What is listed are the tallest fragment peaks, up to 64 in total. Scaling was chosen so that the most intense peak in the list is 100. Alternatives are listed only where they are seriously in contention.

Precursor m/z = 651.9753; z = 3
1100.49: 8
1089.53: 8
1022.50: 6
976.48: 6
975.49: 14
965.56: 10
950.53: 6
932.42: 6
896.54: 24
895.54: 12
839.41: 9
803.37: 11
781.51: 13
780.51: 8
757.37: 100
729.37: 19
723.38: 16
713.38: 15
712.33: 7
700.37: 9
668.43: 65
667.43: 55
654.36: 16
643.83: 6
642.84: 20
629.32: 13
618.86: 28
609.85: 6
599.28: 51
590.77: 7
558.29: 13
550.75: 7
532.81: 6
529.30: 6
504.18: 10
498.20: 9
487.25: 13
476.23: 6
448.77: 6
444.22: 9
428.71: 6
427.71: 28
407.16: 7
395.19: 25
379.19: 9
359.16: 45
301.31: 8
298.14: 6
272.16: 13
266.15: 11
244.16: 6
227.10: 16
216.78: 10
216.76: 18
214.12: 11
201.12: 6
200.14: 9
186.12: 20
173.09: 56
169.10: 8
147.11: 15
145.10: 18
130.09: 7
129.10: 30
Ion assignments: 757.37 b7 | 599.28 y12++ | 359.16 y3 | 427.71 b8++ | 395.19 internal-PPAE | 729.37 a7 | 654.36 b6 | 629.32 y6 | 487.25 y4 | 558.29 y5 | 266.15 internal-PPA | 803.37 y8 | 214.12 internal-AAA | 498.20 internal-PPAEC | 700.37 y7 | 379.19 b7++ | 444.22 b4 | 1100.49 y11 | 590.77 y12-NH3++ | 550.75 y11++ | 1022.50 b10 | 298.14 internal-EAP | 932.42 y9 | 476.23 b9++
Hits:
1. SREAPLCPPAECAAAKPEN (near certain)
Mods: none; Formula: C81H132N24O28S2; Mass error: -2.2 ppm; Share of listed intensity explained: 42%; Backbone bonds with an ion: 12 of 18; Neutral mass: 1952.904 Da; Order not shown by the fragments: S1-A4, P5-L6, P17-N19

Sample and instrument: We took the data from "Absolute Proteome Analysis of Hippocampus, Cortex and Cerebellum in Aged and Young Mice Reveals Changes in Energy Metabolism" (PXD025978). Sample source (organism): Mus musculus. The sample was digested using trypsin. Mass spectrometer Q Exactive HF, fragmentation HCD.